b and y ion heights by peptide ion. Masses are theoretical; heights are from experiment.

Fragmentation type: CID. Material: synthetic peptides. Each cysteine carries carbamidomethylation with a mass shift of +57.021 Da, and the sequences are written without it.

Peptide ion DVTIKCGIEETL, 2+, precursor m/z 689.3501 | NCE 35
233.150	2	y2+
316.150	2	b3+
362.192	1	y3+
429.234	3	b4+
491.235	3	y4+
557.329	3	b5+
573.279	6	b10++
582.302	12	y10++
604.319	3	y5+
623.803	24	b11++
631.837	7	y11++
661.340	100	y6+
717.360	2	b6+
821.371	4	y7+
887.466	8	b8+
949.466	7	y8+
1016.508	5	b9+
1062.550	2	y9+
1145.551	6	b10+
1163.598	2	y10+

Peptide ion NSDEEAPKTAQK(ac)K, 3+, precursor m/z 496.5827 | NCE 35
202.082	8	b2+
317.109	1	b3+
373.232	1	y6++
421.758	14	y7++
445.277	2	y3+
446.152	2	b4+
457.277	21	y8++
516.314	2	y4+
522.236	20	b10++
575.194	1	b5+
586.320	29	y10++
617.362	2	y5+
643.833	100	y11++
671.318	2	b12++
687.349	29	y12++

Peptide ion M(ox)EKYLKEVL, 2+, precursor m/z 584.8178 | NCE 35
231.170	7	y2+
277.085	5	b2+
360.213	2	y3+
382.731	1	y6++
405.180	13	b3+
446.779	5	y7++
469.736	19	b7++
488.308	9	y4+
511.300	7	y8++
519.270	100	b8++
568.244	6	b4+
601.392	4	y5+
681.328	22	b5+
764.455	9	y6+
809.423	13	b6+
892.550	7	y7+
938.465	8	b7+
1037.534	1	b8+

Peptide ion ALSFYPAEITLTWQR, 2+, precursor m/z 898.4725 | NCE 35
303.178	4	y2+
419.229	2	b4+
489.257	8	y3+
582.292	12	b5+
590.305	17	y4+
607.830	7	y10++
679.345	3	b6+
689.362	12	y11++
703.389	8	y5+
750.382	4	b7+
762.896	99	y12++
804.436	16	y6+
806.412	8	y13++
862.954	4	y14++
879.425	5	b8+
917.520	10	y7+
992.509	5	b9+
1046.563	4	y8+
1093.556	5	b10+
1117.600	4	y9+
1206.641	5	b11+
1214.653	100	y10+
1307.688	3	b12+
1377.716	10	y11+
1493.767	2	b13+
1524.785	1	y12+
1621.826	3	b14+